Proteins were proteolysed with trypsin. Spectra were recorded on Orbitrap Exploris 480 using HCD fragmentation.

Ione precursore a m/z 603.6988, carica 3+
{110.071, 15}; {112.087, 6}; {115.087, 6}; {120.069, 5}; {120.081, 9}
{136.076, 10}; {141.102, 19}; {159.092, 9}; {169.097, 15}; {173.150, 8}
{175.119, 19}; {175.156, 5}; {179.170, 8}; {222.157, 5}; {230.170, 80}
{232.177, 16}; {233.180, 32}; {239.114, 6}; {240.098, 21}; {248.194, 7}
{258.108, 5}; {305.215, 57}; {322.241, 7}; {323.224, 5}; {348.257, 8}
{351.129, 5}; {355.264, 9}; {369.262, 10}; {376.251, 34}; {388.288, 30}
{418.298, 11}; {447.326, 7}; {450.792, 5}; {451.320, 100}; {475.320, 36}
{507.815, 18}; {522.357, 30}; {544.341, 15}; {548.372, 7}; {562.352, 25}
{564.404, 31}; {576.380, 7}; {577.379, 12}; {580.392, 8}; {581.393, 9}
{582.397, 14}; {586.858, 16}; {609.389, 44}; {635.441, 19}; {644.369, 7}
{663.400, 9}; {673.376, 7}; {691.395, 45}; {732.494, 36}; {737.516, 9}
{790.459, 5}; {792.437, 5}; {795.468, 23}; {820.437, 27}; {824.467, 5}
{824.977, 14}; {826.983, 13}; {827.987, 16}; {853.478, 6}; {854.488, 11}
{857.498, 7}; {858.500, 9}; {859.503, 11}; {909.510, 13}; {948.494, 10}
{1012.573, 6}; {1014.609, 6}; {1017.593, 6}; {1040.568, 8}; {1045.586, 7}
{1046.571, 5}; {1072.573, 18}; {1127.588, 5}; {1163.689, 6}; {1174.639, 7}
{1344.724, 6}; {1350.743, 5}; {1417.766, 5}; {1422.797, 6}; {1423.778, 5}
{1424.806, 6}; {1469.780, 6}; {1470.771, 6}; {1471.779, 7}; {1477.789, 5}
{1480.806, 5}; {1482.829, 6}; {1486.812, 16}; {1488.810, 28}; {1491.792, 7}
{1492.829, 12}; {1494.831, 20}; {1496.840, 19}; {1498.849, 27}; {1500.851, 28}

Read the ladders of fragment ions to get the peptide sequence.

Precursor m/z 603.6988 at 3+ works out to 1808.075 Da neutral mass.

The y series goes from the C-terminus, and its starting value is water plus a proton (19.018):
y1 451.320: +432.302 = K(+304.21)
y2 522.357: +71.037 = A
y3 609.389: +87.032 = S
y4 795.468: +186.079 = W
y5 909.510: +114.042 = N
y6 1072.573: +163.063 = Y
Interval from the last y ion to the full peptide (MH+): 736.51 = K(+304.21) with the terminal +304.21

The matched peptide reads [+304.2071]-K[+304.2071]YNWSAK[+304.2071] and has a calculated mass of 1808.077 Da.

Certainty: high, 99%
Peak annotations: 451.320 y1 +K[+304.2071] | 522.357 y2 +A | 609.389 y3 +S | 795.468 y4 +W | 909.510 y5 +N | 1072.573 y6 +Y | 737.516 b1 +[+304.2071]-K[+304.2071] | 369.262 b1 2+ | 450.792 b2 2+ +Y | 507.815 b3 2+ +N | 644.369 b5 2+ +WS | 136.076 immonium Y | 159.092 immonium W | 305.215 whole tag